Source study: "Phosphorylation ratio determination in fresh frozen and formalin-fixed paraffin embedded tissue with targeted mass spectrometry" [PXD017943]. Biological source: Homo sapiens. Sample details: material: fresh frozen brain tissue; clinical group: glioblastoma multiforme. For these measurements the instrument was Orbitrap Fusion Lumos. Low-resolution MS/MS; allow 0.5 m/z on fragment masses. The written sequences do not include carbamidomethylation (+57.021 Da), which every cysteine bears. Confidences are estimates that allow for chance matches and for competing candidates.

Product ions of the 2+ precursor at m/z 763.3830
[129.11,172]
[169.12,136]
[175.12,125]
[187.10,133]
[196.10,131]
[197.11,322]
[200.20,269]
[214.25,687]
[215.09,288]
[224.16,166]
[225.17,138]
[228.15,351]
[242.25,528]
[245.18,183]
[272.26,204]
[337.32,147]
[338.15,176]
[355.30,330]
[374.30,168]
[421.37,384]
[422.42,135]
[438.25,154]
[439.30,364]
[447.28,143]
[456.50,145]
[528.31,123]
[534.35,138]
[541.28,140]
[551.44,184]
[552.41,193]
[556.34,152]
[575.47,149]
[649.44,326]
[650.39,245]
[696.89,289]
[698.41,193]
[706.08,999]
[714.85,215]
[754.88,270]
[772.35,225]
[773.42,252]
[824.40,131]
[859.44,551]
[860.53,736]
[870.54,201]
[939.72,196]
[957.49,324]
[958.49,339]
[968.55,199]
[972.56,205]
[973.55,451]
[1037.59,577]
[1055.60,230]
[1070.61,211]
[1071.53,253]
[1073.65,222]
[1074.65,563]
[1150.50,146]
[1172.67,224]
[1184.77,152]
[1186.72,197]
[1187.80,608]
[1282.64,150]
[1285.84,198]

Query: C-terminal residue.
Arginine, symbol R.

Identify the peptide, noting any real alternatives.
- QLLTLSSELS(+79.97)QAR (prob. 98%)

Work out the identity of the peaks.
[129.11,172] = ?
[169.12,136] = ?
[175.12,125] = y1
[187.10,133] = ?
[196.10,131] = ?
[197.11,322] = ?
[200.20,269] = ?
[214.25,687] = a2
[215.09,288] = ?
[224.16,166] = b2-H2O
[225.17,138] = ?
[228.15,351] = y2-H2O
[242.25,528] = b2
[245.18,183] = ?
[272.26,204] = ?
[337.32,147] = b3-H2O
[338.15,176] = b3-NH3
[355.30,330] = b3
[374.30,168] = y3
[421.37,384] = ?
[422.42,135] = ?
[438.25,154] = b4-H2O
[439.30,364] = b4-NH3
[447.28,143] = ?
[456.50,145] = b4
[528.31,123] = ?
[534.35,138] = ?
[541.28,140] = y4
[551.44,184] = b5-H2O
[552.41,193] = b5-NH3
[556.34,152] = y5-H3PO4
[575.47,149] = ?
[649.44,326] = ?
[650.39,245] = ?
[696.89,289] = ?
[698.41,193] = ?
[706.08,999] = ?
[714.85,215] = ?
[754.88,270] = ?
[772.35,225] = y7-H3PO4
[773.42,252] = ?
[824.40,131] = ?
[859.44,551] = y8-H3PO4
[860.53,736] = ?
[870.54,201] = y7
[939.72,196] = ?
[957.49,324] = y8
[958.49,339] = ?
[968.55,199] = b9-NH3
[972.56,205] = y9-H3PO4
[973.55,451] = ?
[1037.59,577] = ?
[1055.60,230] = ?
[1070.61,211] = y9
[1071.53,253] = ?
[1073.65,222] = y10-H3PO4
[1074.65,563] = ?
[1150.50,146] = ?
[1172.67,224] = ?
[1184.77,152] = ?
[1186.72,197] = y11-H3PO4
[1187.80,608] = ?
[1282.64,150] = ?
[1285.84,198] = ?

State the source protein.
Ezrin (EZR, P15311), residues 530 to 542.

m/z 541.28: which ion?
m/z 541.28, ion y4, the last 4 residues (SQAR), charge 1+.

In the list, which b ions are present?
b2, b3 and b4.